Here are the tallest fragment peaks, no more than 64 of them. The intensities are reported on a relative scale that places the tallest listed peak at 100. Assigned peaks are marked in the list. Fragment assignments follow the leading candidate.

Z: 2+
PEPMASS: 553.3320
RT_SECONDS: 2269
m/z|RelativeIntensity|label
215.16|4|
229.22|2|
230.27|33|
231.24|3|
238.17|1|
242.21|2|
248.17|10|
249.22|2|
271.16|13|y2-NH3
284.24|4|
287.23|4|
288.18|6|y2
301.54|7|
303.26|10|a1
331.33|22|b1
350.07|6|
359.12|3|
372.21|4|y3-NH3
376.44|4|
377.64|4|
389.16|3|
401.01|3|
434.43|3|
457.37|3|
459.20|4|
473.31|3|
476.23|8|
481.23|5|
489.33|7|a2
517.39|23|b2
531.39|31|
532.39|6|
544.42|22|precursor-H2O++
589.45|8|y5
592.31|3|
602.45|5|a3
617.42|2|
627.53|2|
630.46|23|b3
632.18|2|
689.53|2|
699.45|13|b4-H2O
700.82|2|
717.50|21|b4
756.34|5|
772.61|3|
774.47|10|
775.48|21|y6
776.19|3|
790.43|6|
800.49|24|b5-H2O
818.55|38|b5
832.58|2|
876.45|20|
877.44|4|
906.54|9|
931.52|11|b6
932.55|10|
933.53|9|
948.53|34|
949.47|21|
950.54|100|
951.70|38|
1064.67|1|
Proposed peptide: [TMT6plex]-TWLSTIR - 99%
Theoretical neutral mass: 1104.6494 Da
Share of listed intensity explained: 38%
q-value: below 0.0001
Protein: Tapasin (Tapbp, Q9R233)
Protein positions: 350-356
Protein's organism: Mus musculus

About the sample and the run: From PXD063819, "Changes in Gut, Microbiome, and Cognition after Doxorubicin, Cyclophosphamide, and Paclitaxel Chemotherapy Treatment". Source species: Mus musculus. Protease for the digest: trypsin. Measurements were performed with Orbitrap Eclipse as the instrument. The fragment scans are low resolution (about ±0.5 m/z).